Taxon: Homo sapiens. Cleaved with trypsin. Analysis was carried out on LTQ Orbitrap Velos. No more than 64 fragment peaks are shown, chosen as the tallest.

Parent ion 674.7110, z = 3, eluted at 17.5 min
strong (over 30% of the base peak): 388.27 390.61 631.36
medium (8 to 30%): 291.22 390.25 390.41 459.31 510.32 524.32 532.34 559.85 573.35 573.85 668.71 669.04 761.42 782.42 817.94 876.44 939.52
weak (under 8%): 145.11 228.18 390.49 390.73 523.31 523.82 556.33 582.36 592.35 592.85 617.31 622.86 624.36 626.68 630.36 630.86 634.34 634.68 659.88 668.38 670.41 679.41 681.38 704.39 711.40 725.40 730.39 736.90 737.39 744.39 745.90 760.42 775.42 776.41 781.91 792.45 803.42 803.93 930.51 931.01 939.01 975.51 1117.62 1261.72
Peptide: [iTRAQ4plex]-K[iTRAQ4plex]DENK[iTRAQ4plex]VDGMNAPK[iTRAQ4plex] (almost certain)
PTMs: an iTRAQ 4-plex tag on the N-terminus, an iTRAQ 4-plex tag on K1, an iTRAQ 4-plex tag on K5 and an iTRAQ 4-plex tag on K13
Explained intensity: 58%
Backbone bonds with an ion: 12 of 12
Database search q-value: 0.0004
Species: Homo sapiens
Neutral mass: 2021.111 Da
Peaks accounted for:
631.36,b7++
388.27,y2
761.42,y6
524.32,b5++
669.04,parent-NH3+++
782.42,b10++
573.85,b6++
532.34,b2
668.71,parent-H2O+++
459.31,y3
817.94,b11++
573.35,y4
291.22,y1
876.44,y7
659.88,b8++
745.90,y11++
725.40,b9++
145.11,whole tag
681.38,y10++
803.42,y12++
624.36,y9++
775.42,b4
704.39,y5
737.39,y11-NH3++
736.90,y11-H2O++
975.51,y8
622.86,b7-NH3++
556.33,y4-NH3
744.39,y6-NH3
1261.72,b7